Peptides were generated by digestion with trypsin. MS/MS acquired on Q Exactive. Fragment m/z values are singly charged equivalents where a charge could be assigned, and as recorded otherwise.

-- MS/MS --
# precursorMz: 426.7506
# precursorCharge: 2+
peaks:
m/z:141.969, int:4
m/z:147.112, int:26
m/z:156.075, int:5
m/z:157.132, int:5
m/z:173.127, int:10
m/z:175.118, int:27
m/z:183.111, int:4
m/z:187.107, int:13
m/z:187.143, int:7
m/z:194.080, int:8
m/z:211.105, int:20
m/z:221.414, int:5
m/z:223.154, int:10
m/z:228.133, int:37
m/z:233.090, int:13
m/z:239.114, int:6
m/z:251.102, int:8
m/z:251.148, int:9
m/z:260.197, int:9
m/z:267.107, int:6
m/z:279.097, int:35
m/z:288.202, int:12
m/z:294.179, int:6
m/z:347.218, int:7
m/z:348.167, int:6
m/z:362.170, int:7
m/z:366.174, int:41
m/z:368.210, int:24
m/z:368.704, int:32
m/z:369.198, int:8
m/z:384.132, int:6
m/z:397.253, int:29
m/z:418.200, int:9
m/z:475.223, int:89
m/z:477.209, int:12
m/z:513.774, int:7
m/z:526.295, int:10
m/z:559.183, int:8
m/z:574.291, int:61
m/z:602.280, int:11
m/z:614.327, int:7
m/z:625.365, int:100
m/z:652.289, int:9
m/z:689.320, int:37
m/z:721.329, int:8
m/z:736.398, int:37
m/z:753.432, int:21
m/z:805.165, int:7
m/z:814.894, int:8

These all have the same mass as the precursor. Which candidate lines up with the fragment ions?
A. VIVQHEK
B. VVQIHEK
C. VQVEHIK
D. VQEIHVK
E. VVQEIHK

Choose C, VQVEHIK. In terms of matched b and y ions, the counts are 2 for A, 3 for B, 6 for C, 4 for D and 4 for E.

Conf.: near certain, 99%
Identified fragments: 147.112 y1 | 211.105 b2-NH3 | 228.133 b2 | 260.197 y2 | 348.167 internal VEH-H2O | 366.174 internal VEH | 368.210 y6-H2O(2+) | 368.704 y6-NH3(2+) | 397.253 y3 | 526.295 y4 | 625.365 y5 | 736.398 y6-NH3